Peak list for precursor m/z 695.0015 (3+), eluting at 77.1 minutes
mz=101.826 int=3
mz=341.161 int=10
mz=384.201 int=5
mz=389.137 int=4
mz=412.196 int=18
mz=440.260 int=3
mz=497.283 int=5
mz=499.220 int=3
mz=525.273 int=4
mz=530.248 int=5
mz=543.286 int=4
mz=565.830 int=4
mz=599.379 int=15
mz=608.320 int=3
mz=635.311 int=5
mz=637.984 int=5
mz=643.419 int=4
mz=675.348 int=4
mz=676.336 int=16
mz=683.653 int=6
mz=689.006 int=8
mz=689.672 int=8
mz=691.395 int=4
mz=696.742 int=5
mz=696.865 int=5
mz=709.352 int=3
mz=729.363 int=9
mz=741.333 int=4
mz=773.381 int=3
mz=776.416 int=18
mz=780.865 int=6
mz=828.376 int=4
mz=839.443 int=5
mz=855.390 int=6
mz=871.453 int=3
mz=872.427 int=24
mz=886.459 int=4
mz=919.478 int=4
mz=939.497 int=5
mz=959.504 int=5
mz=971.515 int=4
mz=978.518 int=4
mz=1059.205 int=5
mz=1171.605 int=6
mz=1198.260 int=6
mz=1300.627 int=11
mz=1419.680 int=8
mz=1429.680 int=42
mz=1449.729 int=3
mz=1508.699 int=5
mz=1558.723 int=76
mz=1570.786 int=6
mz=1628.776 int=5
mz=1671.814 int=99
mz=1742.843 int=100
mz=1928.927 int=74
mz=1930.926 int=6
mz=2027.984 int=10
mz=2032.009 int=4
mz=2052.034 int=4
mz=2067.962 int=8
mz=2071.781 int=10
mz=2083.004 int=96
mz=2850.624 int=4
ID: GPWALEEESLVGREPEER (0.99)
Modified residues: none
Molecular formula: C90H139N25O32
Precursor mass error: -9.2 ppm
Share of listed intensity explained: 69%
Cleavages seen: 9 of 17
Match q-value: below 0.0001
Species: Homo sapiens
Matched peaks: b3 at 341.161; a4 at 384.201; b4 at 412.196; a5 at 497.283; b5 at 525.273; y4 at 530.248; p-H2O(3+) at 689.006; y7-NH3 at 855.390; y7 at 872.427; y10 at 1171.605; y11 at 1300.627; y12 at 1429.680; y13 at 1558.723; y14 at 1671.814; y15 at 1742.843; y16 at 1928.927; p at 2083.004

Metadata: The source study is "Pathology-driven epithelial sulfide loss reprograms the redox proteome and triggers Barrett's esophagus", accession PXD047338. The sample derives from Homo sapiens. Recorded for this sample: material: esophageal biopsy. Enzyme: trypsin. MS used: timsTOF Pro 2.